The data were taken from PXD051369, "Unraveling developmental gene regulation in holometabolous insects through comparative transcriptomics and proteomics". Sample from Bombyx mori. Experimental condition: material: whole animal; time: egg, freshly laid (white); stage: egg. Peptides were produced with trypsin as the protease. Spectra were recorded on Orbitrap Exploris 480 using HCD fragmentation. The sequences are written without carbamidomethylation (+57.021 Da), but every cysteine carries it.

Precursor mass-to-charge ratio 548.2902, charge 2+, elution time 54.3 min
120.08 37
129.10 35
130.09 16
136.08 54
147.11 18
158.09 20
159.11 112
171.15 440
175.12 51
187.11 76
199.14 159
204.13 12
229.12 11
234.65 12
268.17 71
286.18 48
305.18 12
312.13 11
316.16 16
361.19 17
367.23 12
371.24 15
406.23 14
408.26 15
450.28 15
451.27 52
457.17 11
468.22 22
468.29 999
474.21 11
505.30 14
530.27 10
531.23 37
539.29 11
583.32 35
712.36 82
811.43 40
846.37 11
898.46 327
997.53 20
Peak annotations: y1 +K = 147.11; y2 +G = 204.13; y3 +T = 305.18; y4 +T = 406.23; y5 +V = 505.30; y1-H2O = 129.10; y1-NH3 = 130.09; y2-NH3 = 187.11; parent-H2O++ = 539.29; imm F = 120.08
Candidate peptides: {"QEFSVVTTGK": "90%"}
Molecular formula: C48H78N12O17 | Theoretical neutral mass: 1094.5608 Da | Species: Bombyx mori | Neutral mass: 1094.566 Da | Residues whose order the peaks leave open: Q1-V5